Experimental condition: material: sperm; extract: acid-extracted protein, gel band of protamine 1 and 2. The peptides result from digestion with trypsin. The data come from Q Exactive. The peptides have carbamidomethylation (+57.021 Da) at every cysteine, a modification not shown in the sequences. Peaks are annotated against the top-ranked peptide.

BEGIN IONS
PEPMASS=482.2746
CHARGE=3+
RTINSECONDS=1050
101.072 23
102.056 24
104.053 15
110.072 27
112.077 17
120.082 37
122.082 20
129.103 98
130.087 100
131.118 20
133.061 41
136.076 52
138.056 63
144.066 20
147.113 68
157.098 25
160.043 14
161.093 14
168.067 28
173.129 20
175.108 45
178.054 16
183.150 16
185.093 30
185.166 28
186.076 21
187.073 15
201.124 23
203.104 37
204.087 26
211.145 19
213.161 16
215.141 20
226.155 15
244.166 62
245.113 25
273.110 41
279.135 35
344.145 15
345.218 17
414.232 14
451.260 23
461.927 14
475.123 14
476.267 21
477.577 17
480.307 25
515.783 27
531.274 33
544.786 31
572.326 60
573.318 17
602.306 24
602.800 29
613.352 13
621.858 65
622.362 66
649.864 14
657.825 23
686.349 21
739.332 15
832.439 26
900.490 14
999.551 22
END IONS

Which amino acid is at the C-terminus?
Lysine, symbol K.

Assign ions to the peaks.
130.087 is y1-NH3; 129.103 is y1-H2O; 147.113 is y1; 622.362 is y11++ 13C; 621.858 is y11++; 244.166 is y2; 572.326 is y10++; 175.108 is a2; 203.104 is b2; 185.093 is b2-H2O; 515.783 is y9++; 102.056 is imm. E; 451.260 is y8++; 476.267 is precursor-H2O+++; 345.218 is y3; 226.155 is y2-H2O; 414.232 is y7-NH3++

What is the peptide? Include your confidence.
TTVIEGRITETPK
Certainty: 99%

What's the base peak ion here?
Ion y1-NH3 is the peak at m/z 130.087: the last residue (K), charge 1+ after loss of ammonia.

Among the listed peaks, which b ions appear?
b2.